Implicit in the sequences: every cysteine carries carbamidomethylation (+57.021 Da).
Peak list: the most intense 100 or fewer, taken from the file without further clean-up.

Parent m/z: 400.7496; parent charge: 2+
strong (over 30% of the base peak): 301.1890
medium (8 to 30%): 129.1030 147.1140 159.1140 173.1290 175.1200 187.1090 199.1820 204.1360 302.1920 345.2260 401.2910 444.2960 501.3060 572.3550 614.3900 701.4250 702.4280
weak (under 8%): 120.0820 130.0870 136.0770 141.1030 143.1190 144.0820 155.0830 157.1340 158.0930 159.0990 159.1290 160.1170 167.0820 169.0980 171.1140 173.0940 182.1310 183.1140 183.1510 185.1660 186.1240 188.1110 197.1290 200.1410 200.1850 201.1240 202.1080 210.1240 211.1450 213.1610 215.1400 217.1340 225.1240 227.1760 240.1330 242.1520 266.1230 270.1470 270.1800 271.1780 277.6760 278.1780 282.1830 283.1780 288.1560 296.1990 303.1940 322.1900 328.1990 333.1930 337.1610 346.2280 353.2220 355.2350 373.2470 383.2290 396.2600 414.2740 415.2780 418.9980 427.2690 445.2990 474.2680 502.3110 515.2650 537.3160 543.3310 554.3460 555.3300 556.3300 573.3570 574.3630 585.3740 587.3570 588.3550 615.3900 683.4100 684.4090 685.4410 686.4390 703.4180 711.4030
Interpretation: VSLSLPGK (almost certain, 99%)
PTMs: none
Elemental formula: C36H65N9O11
Monoisotopic mass: 799.4804 Da
Precursor mass error: +5.4 ppm
Matched intensity: 60%
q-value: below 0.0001
Fragment annotation: 301.1890 [y3] | 701.4250 [y7] | 159.1140 [a2] | 501.3060 [y5] | 614.3900 [y6] | 302.1920 [y3 isotope] | 187.1090 [b2] | 204.1360 [y2] | 173.1290 [internal SL-CO] | 147.1140 [y1] | 129.1030 [y1-H2O] | 702.4280 [y7 isotope] | 414.2740 [y4] | 201.1240 [internal SL] | 270.1470 [internal SLS-H2O] | 283.1780 [y3-H2O] | 615.3900 [y6 isotope] | 288.1560 [internal SLS] | 183.1140 [internal SL-H2O] | 130.0870 [y1-NH3] | 502.3110 [y5 isotope] | 186.1240 [y2-H2O] | 242.1520 [y5-H2O++] | 169.0980 [b2-H2O] | 183.1510 [internal LP-CO] | 155.0830 [internal PG] | 282.1830 [b3-H2O] | 415.2780 [y4 isotope] | 683.4100 [y7-H2O] | 211.1450 [internal LP] | 188.1110 [b2 isotope] | 303.1940 [y3 2nd isotope] | 396.2600 [y4-H2O] | 160.1170 [a2 isotope] | 684.4090 [y7-H2O isotope]

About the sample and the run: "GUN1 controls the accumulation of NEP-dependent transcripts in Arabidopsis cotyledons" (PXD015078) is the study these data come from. Species: Arabidopsis thaliana. Recorded for this sample: strain: Col-0; genotype: wild type; material: seedlings (cotyledons); treatment: lincomycin; time: 6 days after sowing; extract: soluble protein fraction. Cleavage enzyme: trypsin. Spectrometer: Q Exactive.